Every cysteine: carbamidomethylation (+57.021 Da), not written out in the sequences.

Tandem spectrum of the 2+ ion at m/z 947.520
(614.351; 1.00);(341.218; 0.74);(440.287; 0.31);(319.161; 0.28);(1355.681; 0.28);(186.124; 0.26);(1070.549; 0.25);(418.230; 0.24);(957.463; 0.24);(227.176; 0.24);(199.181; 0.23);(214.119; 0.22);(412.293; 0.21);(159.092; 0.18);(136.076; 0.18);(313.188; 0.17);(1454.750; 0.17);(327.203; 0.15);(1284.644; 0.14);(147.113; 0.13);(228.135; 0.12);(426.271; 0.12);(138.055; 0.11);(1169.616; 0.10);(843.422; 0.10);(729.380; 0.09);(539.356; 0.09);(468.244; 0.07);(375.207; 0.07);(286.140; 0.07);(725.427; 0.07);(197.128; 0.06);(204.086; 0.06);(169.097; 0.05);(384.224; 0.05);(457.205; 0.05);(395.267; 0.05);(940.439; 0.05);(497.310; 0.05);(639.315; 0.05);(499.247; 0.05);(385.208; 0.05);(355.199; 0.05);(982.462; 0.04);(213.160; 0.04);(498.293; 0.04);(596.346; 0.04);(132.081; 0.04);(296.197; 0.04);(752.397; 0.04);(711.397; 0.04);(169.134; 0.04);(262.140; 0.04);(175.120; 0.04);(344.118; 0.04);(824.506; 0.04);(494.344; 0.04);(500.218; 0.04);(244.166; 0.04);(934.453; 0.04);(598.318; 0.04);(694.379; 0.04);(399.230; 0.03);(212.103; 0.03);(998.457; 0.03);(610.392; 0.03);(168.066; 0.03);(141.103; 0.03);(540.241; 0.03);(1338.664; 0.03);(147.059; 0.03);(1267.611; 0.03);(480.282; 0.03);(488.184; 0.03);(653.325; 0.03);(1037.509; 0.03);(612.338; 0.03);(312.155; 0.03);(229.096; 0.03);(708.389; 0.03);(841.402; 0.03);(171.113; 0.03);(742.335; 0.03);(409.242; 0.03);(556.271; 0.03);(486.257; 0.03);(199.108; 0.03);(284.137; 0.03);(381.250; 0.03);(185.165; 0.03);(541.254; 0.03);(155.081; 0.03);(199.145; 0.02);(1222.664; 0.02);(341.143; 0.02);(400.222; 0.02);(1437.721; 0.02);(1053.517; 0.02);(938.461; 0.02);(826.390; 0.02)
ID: LINVVADVINNDPVVGDK 0.99
Share of listed intensity explained: 77%; Order taken from the database: P13-V14
Interpreted peaks:
147.113 → y(1)
169.134 → PV-CO internal
171.113 → VA internal
185.165 → VI-CO internal
186.124 → NV-CO internal
197.128 → PV internal
199.145 → VV internal
199.181 → a(2)
213.160 → VI internal
214.119 → NV internal
227.176 → b(2)
228.135 → IN internal
229.096 → NN internal
262.140 → y(2)
286.140 → VAD internal
296.197 → PVV internal
312.155 → DPV internal
313.188 → NVV internal
319.161 → y(3)
327.203 → INV internal
341.218 → b(3)
344.118 → NND internal
384.224 → NVVA internal
385.208 → VVAD internal
400.222 → y(4)-H2O
412.293 → a(4)
418.230 → y(4)
426.271 → INVV internal
440.287 → b(4)
457.205 → INND internal
468.244 → PVVGD internal
539.356 → b(5)
596.346 → y(6)-H2O
610.392 → b(6)
614.351 → y(6)
708.389 → b(7)-NH3
725.427 → b(7)
729.380 → y(7)
826.390 → y(8)-NH3
843.422 → y(8)
940.439 → y(9)-NH3
957.463 → y(9)
1053.517 → y(10)-NH3
1070.549 → y(10)
1169.616 → y(11)
1267.611 → y(12)-NH3
1284.644 → y(12)
1338.664 → y(13)-NH3
1355.681 → y(13)
1437.721 → y(14)-NH3
1454.750 → y(14)

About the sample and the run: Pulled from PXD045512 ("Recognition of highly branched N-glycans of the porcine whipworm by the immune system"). Derived from Trichuris suis. The study characterises N-glycans of the porcine whipworm Trichuris suis and tests their recognition by lectins, C-reactive protein and infected pig sera using a natural glycan microarray. The deposited LC-MS/MS run is a proteomic identification of a selected SDS-PAGE gel band from worm material. Enzyme used for proteolysis: trypsin. Note that the instrument was Q Exactive.